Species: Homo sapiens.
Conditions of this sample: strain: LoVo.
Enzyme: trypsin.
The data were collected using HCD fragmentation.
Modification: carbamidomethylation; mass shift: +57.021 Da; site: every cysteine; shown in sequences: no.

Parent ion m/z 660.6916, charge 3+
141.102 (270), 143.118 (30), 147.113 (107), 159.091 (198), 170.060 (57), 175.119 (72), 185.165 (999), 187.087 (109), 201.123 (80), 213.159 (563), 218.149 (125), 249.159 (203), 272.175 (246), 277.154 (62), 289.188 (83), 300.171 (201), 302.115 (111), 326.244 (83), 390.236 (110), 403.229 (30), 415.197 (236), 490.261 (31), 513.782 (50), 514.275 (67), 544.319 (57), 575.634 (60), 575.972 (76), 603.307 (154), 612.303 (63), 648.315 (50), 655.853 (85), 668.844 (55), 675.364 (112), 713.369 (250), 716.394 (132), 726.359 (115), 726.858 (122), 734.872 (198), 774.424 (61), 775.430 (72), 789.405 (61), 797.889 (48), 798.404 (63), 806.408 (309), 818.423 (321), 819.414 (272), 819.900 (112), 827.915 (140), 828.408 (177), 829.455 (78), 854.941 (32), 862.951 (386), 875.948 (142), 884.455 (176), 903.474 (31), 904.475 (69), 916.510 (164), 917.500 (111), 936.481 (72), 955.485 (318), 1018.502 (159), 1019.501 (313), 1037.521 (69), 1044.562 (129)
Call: (+43.01)-LVLWDINKHGLEETAAK (high, 98%)
Mods: carbamylation on the N-terminus | Elemental formula: C89H142N24O27 | Error: +2.7 ppm | Protein: Estradiol 17-beta-dehydrogenase 11 (HSD17B11, Q8NBQ5) | Measured neutral mass: 1979.053 Da | Residues whose order the peaks leave open: L1-V2, I6-K8, G10-L11
Annotation:
141.102 270 unassigned
143.118 30 unassigned
147.113 107 y1
159.091 198 imm(W)
170.060 57 unassigned
175.119 72 unassigned
185.165 999 unassigned
187.087 109 unassigned
201.123 80 y2-NH3
213.159 563 unassigned
218.149 125 y2
249.159 203 unassigned
272.175 246 unassigned
277.154 62 unassigned
289.188 83 y3
300.171 201 unassigned
302.115 111 unassigned
326.244 83 unassigned
390.236 110 y4
403.229 30 unassigned
415.197 236 unassigned
490.261 31 unassigned
513.782 50 unassigned
514.275 67 unassigned
544.319 57 unassigned
575.634 60 y15^3+
575.972 76 y15^3+ iso1
603.307 154 unassigned
612.303 63 unassigned
648.315 50 y6
655.853 85 y12^2+
668.844 55 unassigned
675.364 112 unassigned
713.369 250 y13^2+
716.394 132 unassigned
726.359 115 unassigned
726.858 122 unassigned
734.872 198 unassigned
774.424 61 unassigned
775.430 72 unassigned
789.405 61 unassigned
797.889 48 y14-NH3^2+
798.404 63 unassigned
806.408 309 y14^2+
818.423 321 y8
819.414 272 unassigned
819.900 112 unassigned
827.915 140 unassigned
828.408 177 unassigned
829.455 78 unassigned
854.941 32 unassigned
862.951 386 y15^2+
875.948 142 unassigned
884.455 176 unassigned
903.474 31 y16-H2O^2+
904.475 69 unassigned
916.510 164 unassigned
917.500 111 unassigned
936.481 72 unassigned
955.485 318 y9
1018.502 159 unassigned
1019.501 313 unassigned
1037.521 69 unassigned
1044.562 129 unassigned
Further peaks fit a co-eluting peptide: LWDEVMQAVAR (2+, m/z 659.34): y1 175.12, b2 300.17, b3 415.20, y5 544.32, y6 675.36, y7 774.42, y9 1018.50